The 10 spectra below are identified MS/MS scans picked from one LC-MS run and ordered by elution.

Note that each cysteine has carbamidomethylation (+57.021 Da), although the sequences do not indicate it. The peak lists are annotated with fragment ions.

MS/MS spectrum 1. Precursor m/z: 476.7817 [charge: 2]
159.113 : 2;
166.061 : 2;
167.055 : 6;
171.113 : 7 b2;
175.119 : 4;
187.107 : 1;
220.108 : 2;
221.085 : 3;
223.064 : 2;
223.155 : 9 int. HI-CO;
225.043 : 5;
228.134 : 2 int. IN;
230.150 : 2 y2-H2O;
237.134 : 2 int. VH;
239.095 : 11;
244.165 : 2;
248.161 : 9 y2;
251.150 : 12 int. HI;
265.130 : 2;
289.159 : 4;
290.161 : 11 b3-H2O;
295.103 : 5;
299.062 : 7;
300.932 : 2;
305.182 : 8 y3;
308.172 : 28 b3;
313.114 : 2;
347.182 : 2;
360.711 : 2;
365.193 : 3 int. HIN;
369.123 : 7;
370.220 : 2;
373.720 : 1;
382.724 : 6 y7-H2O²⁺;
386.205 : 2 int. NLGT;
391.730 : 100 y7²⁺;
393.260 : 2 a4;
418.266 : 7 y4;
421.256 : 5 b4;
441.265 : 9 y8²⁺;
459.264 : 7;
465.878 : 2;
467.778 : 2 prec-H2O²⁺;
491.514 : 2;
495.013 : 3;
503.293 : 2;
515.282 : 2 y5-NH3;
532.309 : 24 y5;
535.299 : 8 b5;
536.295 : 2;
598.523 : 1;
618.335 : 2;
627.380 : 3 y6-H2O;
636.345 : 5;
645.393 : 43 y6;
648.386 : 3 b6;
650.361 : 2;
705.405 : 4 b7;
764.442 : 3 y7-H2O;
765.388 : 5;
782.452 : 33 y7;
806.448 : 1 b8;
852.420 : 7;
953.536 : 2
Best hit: AVHINLGTK (prob. 99%)
Calculated mass: 951.5502 Da; Precursor mass error: -1.4 ppm

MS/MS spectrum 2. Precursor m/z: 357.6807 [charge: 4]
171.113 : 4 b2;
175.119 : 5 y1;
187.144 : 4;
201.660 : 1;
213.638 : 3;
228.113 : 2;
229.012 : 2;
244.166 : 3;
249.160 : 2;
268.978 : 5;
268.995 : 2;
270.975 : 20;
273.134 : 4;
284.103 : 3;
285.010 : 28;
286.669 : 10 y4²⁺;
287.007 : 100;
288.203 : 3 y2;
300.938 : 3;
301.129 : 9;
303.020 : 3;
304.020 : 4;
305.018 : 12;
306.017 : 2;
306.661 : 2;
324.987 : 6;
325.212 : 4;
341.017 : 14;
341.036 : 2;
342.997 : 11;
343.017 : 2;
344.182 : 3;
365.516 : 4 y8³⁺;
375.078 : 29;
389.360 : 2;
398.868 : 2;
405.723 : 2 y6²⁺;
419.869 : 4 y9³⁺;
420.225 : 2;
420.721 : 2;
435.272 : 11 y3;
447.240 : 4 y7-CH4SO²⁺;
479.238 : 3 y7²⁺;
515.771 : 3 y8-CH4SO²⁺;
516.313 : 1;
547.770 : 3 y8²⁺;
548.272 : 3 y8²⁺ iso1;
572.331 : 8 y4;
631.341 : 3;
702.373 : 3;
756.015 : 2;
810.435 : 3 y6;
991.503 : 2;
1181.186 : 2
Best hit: GLYHM[+15.9949]THHFIR (prob. 99%)
Calculated mass: 1426.6928 Da; Precursor mass error: +0.6 ppm

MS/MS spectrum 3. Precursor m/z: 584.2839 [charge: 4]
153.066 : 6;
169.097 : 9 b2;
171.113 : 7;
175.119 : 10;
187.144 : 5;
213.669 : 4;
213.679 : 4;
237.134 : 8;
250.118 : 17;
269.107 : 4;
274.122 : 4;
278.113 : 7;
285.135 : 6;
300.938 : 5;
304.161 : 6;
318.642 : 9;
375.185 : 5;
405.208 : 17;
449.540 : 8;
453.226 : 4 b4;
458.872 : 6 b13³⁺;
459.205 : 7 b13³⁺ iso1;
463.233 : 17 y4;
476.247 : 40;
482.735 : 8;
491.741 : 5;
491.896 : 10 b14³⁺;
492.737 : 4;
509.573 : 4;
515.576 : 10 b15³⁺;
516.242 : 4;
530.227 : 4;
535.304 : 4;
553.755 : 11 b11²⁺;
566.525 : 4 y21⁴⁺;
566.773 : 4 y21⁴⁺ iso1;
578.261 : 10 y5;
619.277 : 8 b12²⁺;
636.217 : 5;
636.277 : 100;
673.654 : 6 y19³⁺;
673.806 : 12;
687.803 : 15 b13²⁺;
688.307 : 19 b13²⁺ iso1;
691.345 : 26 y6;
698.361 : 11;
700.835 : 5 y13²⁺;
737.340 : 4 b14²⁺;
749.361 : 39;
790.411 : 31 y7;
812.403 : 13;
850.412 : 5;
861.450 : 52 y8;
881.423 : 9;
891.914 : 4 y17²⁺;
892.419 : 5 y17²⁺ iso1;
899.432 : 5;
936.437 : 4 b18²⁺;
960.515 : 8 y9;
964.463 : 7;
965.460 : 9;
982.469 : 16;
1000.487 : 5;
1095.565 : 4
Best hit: APFHVSSAHGDMHVAVIDCGVK (prob. 99%)
Calculated mass: 2333.1045 Da; Precursor mass error: +0.9 ppm
Likely co-fragmented peptide: NYVHALNSTLCATER (3+), giving 175.119 y1 | 278.113 b2 | 304.161 y2 | 405.208 y3 | 476.247 y4 | 636.277 y5 | 698.361 b6 | 749.361 y6 | 812.403 b7 | 850.412 y7 | 899.432 b8 | 1000.487 b9

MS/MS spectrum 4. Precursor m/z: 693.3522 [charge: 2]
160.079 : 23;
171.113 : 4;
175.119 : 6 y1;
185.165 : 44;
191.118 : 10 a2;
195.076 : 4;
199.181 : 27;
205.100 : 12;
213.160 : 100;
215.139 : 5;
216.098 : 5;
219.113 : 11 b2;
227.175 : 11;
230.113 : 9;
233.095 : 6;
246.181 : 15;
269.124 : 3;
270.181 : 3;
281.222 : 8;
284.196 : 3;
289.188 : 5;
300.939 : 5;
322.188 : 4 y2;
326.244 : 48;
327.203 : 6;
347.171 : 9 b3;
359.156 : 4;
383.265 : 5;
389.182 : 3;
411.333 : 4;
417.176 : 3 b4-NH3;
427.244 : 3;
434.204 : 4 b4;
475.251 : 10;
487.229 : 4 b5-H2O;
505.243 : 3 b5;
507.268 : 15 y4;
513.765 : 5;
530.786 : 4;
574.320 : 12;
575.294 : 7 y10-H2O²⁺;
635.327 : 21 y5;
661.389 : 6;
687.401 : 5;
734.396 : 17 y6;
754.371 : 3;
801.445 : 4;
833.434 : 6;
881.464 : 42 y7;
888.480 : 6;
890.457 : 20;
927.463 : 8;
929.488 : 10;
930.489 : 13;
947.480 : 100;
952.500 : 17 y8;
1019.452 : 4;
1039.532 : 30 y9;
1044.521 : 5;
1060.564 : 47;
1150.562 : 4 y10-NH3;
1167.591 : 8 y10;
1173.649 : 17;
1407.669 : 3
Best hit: FAQSAFVQGQFR (prob. 99%)
Calculated mass: 1384.6888 Da; Precursor mass error: +0.8 ppm
Likely co-fragmented peptide: IVIIGGGDTATVAAK (2+), giving 213.160 b2 | 289.188 y3 | 326.244 b3 | 661.389 y7 | 833.434 y9 | 890.457 y10 | 947.480 y11 | 1060.564 y12 | 1173.649 y13

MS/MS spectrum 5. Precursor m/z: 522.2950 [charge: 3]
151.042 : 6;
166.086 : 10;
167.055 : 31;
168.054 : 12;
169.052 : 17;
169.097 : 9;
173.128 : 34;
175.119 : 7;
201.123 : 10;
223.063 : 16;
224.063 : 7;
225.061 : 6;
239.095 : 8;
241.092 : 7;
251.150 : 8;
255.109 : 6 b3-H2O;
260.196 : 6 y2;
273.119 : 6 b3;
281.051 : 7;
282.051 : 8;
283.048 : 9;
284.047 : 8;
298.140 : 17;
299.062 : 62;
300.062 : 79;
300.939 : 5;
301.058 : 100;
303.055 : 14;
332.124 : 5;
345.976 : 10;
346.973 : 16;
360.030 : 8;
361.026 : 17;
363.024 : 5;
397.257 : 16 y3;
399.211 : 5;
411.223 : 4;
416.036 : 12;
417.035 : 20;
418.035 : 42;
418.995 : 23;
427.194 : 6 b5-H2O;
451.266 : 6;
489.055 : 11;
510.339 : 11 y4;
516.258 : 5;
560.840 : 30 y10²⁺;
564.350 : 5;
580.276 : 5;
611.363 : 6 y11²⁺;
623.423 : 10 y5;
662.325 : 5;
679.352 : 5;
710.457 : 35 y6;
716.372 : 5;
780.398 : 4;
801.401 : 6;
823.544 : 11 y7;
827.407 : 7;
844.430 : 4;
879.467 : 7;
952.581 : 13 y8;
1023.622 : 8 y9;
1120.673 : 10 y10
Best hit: GSQATPAEISLIHLK (prob. 99%)
Calculated mass: 1563.8621 Da; Precursor mass error: +0.7 ppm

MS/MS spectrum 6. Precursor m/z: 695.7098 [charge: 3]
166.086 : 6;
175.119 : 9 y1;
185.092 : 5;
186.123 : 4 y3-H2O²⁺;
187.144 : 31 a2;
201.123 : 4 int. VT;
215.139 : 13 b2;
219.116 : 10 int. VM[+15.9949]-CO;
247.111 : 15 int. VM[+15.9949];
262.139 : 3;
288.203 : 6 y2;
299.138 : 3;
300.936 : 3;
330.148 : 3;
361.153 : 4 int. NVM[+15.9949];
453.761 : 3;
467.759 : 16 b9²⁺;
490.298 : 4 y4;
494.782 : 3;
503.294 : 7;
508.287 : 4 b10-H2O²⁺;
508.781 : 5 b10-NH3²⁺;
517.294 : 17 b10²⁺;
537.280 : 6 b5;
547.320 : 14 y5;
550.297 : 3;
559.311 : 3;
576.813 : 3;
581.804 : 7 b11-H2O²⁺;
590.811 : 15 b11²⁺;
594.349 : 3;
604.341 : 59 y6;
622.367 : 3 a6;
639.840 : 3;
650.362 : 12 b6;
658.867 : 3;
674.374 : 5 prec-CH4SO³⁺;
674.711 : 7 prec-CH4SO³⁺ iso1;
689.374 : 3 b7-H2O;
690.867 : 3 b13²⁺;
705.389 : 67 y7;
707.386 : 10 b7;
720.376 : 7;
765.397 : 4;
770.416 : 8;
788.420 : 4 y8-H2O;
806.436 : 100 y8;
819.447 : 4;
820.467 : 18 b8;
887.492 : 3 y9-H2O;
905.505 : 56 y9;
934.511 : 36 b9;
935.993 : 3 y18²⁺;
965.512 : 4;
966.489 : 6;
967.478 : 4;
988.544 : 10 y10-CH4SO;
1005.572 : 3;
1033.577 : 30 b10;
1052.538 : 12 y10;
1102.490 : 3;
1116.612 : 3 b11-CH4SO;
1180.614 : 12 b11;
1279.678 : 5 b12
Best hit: TLGQHLGINVM[+15.9949]VTTGGTTLR (prob. 99%)
Calculated mass: 2084.1048 Da; Precursor mass error: +1.3 ppm

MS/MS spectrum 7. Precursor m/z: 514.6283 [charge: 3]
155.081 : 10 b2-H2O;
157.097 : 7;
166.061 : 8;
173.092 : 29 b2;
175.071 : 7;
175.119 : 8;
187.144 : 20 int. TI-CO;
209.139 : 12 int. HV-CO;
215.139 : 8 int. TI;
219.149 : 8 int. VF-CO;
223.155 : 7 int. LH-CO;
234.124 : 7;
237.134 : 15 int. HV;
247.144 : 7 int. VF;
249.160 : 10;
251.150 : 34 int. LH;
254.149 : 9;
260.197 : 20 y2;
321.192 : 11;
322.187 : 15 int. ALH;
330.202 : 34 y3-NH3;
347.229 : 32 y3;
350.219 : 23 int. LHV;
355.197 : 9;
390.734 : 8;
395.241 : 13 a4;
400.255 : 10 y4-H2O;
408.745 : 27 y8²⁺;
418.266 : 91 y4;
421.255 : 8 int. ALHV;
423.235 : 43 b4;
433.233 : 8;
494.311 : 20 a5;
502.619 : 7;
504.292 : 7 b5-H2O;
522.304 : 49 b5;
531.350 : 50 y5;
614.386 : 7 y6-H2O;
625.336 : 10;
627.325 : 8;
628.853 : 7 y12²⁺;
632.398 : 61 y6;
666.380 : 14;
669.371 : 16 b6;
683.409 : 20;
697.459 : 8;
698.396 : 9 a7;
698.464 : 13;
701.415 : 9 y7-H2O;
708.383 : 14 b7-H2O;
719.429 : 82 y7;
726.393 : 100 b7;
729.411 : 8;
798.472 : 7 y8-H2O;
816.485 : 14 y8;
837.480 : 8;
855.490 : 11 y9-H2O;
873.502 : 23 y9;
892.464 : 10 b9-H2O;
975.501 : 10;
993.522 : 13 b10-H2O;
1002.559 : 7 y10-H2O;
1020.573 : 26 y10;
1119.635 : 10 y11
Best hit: TALHVFGPSTIASLK (prob. 99%)
Calculated mass: 1540.8613 Da; Precursor mass error: +1.1 ppm

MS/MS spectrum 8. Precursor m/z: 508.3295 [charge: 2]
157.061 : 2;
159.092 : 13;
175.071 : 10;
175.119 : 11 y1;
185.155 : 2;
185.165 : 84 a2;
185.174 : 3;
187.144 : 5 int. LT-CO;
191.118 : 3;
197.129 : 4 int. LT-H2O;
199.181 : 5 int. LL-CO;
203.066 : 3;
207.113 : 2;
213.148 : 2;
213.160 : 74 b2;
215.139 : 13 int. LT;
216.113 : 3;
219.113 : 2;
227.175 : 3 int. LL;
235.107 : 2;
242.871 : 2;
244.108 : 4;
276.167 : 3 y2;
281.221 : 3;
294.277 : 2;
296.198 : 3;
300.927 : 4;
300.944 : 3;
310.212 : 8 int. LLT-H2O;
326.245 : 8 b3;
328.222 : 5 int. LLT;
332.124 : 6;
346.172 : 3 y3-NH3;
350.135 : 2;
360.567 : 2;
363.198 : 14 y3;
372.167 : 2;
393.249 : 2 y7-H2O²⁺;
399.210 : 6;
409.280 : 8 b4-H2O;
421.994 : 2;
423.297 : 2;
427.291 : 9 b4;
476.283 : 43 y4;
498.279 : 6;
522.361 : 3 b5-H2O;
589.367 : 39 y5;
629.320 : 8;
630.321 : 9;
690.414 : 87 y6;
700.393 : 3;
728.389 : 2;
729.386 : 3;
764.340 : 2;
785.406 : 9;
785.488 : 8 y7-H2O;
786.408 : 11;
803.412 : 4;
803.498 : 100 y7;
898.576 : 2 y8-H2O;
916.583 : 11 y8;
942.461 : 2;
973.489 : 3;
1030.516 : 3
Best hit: VLLTIISTR (prob. 99%)
Calculated mass: 1014.6437 Da; Precursor mass error: +0.7 ppm

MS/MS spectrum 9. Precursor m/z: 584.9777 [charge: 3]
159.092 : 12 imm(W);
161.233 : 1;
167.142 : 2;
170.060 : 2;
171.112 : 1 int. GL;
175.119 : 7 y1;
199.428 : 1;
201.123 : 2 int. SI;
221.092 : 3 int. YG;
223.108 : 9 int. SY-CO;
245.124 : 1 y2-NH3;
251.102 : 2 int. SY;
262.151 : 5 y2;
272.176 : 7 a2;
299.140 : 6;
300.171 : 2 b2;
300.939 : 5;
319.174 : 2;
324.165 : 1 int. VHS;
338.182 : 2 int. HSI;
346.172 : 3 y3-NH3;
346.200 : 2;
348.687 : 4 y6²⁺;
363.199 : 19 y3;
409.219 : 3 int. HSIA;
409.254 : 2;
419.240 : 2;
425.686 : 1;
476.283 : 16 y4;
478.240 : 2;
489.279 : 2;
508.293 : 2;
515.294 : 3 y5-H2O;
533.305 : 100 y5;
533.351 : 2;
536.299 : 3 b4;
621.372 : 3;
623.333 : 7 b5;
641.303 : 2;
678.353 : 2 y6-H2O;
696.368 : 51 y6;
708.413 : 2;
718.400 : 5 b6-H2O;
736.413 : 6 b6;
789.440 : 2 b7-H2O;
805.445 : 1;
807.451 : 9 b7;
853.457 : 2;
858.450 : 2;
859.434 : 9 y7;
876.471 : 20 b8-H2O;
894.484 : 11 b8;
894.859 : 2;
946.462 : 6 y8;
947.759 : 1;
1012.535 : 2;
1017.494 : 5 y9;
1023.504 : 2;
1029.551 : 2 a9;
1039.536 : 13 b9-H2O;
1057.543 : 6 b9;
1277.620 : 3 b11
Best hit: WLVHSIASYYGLTSR (prob. 90%)
Calculated mass: 1751.8995 Da; Precursor mass error: +6.7 ppm

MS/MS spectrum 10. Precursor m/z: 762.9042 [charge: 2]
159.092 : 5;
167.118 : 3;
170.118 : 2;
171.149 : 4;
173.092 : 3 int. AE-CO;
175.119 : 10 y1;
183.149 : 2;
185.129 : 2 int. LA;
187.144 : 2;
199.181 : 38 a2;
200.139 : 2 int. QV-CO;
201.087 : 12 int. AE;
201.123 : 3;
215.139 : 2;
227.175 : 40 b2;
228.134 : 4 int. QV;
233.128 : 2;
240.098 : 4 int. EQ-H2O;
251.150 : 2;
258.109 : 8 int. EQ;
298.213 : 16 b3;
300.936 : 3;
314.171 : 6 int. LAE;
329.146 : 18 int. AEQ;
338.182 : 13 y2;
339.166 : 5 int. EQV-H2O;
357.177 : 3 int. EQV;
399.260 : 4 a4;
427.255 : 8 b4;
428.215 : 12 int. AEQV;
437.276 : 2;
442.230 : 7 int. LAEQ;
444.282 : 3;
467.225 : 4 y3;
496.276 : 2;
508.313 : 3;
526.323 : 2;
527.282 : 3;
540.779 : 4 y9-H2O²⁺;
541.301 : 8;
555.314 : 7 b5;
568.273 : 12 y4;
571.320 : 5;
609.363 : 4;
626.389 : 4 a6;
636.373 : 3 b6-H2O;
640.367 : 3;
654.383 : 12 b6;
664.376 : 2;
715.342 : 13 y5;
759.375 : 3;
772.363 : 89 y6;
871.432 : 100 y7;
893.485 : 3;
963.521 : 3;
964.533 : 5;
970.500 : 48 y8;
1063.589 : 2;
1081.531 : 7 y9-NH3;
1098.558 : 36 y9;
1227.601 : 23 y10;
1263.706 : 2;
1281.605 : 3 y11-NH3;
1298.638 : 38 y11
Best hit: LLAEQVVGFTEYR (prob. 99%)
Calculated mass: 1523.7984 Da; Precursor mass error: -3.0 ppm

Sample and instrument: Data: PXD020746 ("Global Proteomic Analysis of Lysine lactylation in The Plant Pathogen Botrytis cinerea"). Mycelia grown in YEPD, lysed in urea buffer, TCA/acetone precipitated, trypsin digested, high-pH reverse-phase fractionated, anti-lactyllysine immunoaffinity enriched; nanoLC C18 reversed-phase, Q Exactive Orbitrap data-dependent MS/MS. Sample conditions: organism: Botrytis cinerea; strain: B05.10; material: mycelium; genotype: wild type; medium: YEPD; extract: anti-lactyllysine enriched tryptic peptides. Protease used: trypsin. Fragmentation: HCD; instrument: Q Exactive HF.